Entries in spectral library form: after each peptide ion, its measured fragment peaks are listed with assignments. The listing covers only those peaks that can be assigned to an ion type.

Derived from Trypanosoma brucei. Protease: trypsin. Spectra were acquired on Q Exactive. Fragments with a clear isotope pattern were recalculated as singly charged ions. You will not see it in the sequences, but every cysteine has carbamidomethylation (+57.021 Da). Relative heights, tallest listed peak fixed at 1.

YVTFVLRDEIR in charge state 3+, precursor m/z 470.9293
peak(102.055, 0.048) [immonium E]
peak(120.081, 0.207) [immonium F]
peak(136.076, 0.696) [immonium Y]
peak(158.092, 0.023) [y1-NH3]
peak(173.129, 0.061) [internal-VT-CO]
peak(175.119, 0.153) [y1]
peak(185.165, 0.173) [internal-VL-CO]
peak(201.124, 0.037) [internal-VT]
peak(213.160, 0.142) [internal-VL]
peak(221.129, 0.085) [internal-TF-CO]
peak(235.144, 0.328) [a2]
peak(249.123, 0.050) [internal-TF]
peak(263.140, 0.051) [b2]
peak(288.203, 0.237) [y2]
peak(417.248, 0.047) [y3]
peak(532.277, 0.022) [y4]
peak(784.434, 0.047) [y6-NH3]
peak(883.502, 0.050) [y7-NH3]
peak(900.535, 0.043) [y7]
peak(1047.600, 0.113) [y8]
peak(1130.629, 0.022) [y9-H2O]
peak(1148.645, 1.000) [y9]
peak(1247.714, 0.244) [y10]
Estimated confidence: confident

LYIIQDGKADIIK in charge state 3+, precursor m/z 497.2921
peak(101.072, 0.113) [immonium Q]
peak(129.103, 0.449) [y1-H2O]
peak(130.086, 0.165) [y1-NH3]
peak(136.076, 1.000) [immonium Y]
peak(147.113, 0.274) [y1]
peak(187.144, 0.025) [y3++]
peak(199.181, 0.279) [internal-II-CO]
peak(227.175, 0.074) [internal-II]
peak(242.149, 0.046) [internal-IQ]
peak(249.160, 0.563) [a2]
peak(260.197, 0.057) [y2]
peak(277.155, 0.191) [b2]
peak(300.156, 0.133) [internal-ADI]
peak(485.271, 0.067) [y9-H2O++]
peak(494.278, 0.090) [y9++]
peak(744.458, 0.109) [y7]
peak(859.484, 0.188) [y8]
peak(969.532, 0.026) [y9-H2O]
peak(970.518, 0.147) [y9-NH3]
peak(987.552, 0.092) [y9]
peak(1100.636, 0.211) [y10]
peak(1213.713, 0.144) [y11]
Estimated confidence: confident

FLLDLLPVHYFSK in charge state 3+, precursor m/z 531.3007
peak(110.072, 0.078) [immonium H]
peak(120.081, 1.000) [immonium F]
peak(129.103, 0.115) [y1-H2O]
peak(130.087, 0.022) [y1-NH3]
peak(136.076, 0.071) [immonium Y]
peak(147.113, 0.076) [y1]
peak(169.134, 0.074) [internal-PV-CO]
peak(197.128, 0.031) [internal-PV]
peak(199.181, 0.135) [internal-LL-CO]
peak(201.124, 0.200) [internal-LD-CO]
peak(227.175, 0.061) [internal-LL]
peak(229.118, 0.301) [internal-LD]
peak(233.165, 0.643) [a2]
peak(234.145, 0.046) [y2]
peak(261.160, 0.169) [b2]
peak(301.130, 0.061) [internal-HY]
peak(334.188, 0.064) [internal-PVH]
peak(341.171, 0.014) [y5++]
peak(342.203, 0.337) [internal-LLD]
peak(381.213, 0.025) [y3]
peak(455.286, 0.027) [internal-LLDL]
peak(497.251, 0.085) [internal-PVHY]
peak(544.280, 0.104) [y4]
peak(644.321, 0.084) [internal-PVHYF]
peak(663.319, 0.011) [y5-H2O]
peak(681.338, 0.141) [y5]
peak(731.349, 0.032) [internal-PVHYFS]
peak(780.408, 0.013) [y6]
peak(859.449, 0.024) [y7-H2O]
peak(860.436, 0.014) [y7-NH3]
peak(877.457, 0.905) [y7]
peak(990.539, 0.058) [y8]
Estimated confidence: confident

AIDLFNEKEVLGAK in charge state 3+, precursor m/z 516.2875
peak(102.056, 0.015) [immonium E]
peak(120.081, 0.307) [immonium F]
peak(129.103, 0.146) [y1-H2O]
peak(130.087, 0.073) [y1-NH3]
peak(143.118, 0.017) [internal-LG-CO]
peak(147.113, 0.142) [y1]
peak(157.134, 1.000) [a2]
peak(171.113, 0.021) [internal-LG]
peak(185.129, 0.139) [b2]
peak(201.124, 0.335) [y2-NH3]
peak(218.150, 0.047) [y2]
peak(229.119, 0.191) [internal-ID]
peak(244.094, 0.020) [internal-NE]
peak(262.119, 0.039) [internal-FN]
peak(275.172, 0.148) [y3]
peak(300.156, 0.058) [b3]
peak(376.188, 0.023) [internal-DLF]
peak(391.163, 0.016) [internal-FNE]
peak(487.325, 0.057) [y5]
peak(598.354, 0.027) [y6-H2O]
peak(616.366, 0.092) [y6]
peak(744.463, 0.135) [y7]
peak(873.504, 0.111) [y8]
peak(970.521, 0.089) [y9-NH3]
peak(987.547, 0.312) [y9]
peak(1117.592, 0.070) [y10-NH3]
peak(1134.618, 0.478) [y10]
peak(1247.701, 0.199) [y11]
peak(1344.706, 0.069) [y12-H2O]
peak(1362.727, 0.646) [y12]
peak(1475.808, 0.029) [y13]
Estimated confidence: confident